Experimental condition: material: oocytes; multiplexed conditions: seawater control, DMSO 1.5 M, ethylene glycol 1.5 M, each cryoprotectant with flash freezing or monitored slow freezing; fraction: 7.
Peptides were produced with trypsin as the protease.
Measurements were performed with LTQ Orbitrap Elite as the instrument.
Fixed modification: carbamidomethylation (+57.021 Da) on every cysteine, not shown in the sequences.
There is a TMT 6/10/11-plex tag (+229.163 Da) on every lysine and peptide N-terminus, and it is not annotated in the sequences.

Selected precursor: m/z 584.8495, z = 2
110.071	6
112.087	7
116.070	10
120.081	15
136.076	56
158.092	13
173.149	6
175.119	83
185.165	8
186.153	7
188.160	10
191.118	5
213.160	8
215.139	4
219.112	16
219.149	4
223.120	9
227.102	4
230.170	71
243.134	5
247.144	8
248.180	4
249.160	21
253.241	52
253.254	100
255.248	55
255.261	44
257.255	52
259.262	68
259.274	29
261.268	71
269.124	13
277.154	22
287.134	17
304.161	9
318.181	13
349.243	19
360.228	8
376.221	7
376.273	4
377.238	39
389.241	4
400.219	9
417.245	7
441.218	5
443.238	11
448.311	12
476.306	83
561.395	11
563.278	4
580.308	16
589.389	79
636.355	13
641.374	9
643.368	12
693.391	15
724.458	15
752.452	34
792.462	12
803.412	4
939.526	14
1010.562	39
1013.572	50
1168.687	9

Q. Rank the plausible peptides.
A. FVIYIER (prob. 99%)

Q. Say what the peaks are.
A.
112.087 → Imm-R-NH3
120.081 → Imm-F
136.076 → Imm-Y
158.092 → y1-NH3
175.119 → y1
230.170 → intact tag
287.134 → y2-NH3
304.161 → y2
349.243 → a1
376.221 → VIY internal
377.238 → b1
400.219 → y3-NH3
417.245 → y3
448.311 → a2
476.306 → b2
561.395 → a3
563.278 → y4-NH3
580.308 → y4
589.389 → b3
693.391 → y5
724.458 → a4
752.452 → b4
792.462 → y6
1168.687 → prec

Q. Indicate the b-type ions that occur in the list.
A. b1, b2, b3 and b4.

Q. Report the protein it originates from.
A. KOW domain-containing protein (MGAL_10B092394B, A0A8B6C7M5), residues 300 to 306.